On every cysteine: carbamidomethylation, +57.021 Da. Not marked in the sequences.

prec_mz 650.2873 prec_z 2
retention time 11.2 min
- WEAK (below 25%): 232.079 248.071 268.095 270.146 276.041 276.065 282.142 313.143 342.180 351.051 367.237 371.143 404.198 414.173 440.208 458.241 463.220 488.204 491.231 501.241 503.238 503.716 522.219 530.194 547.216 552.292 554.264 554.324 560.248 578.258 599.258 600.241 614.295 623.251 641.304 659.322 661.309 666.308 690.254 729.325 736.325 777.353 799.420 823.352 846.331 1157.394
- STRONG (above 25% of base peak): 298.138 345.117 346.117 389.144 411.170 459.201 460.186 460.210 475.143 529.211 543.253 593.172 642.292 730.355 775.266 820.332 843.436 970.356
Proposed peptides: {"DCIASICANLY": "99%"}
Formula: C54H86N14O19S2 | Calculated monoisotopic mass: 1298.5635 Da | Precursor mass error: -2.7 ppm | Cleavages seen: 4 of 10 | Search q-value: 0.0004 | Protein: Beta-xylanase (Cthe_0912, A3DDW7) | Order not shown by the fragments: D1-C2, I3-A4, I6-C7, A8-Y11
Matched peaks:
ion	m/z
a2	248.071
b2	276.065
int. CAN	346.117
b3-H2O	371.143
int. ICAN	459.201
b4	460.186
y4-NH3	463.220
b5-H2O	529.211
b5	547.216
y5-NH3	623.251
b6-H2O	642.292
b7	820.332

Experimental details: The sample material stems from Acetivibrio thermocellus DSM 2360. Recorded for this sample: strain: DSM 2360; material: secretome; medium: MTC medium with cellobiose. Proteins were digested with trypsin. Spectra from timsTOF HT.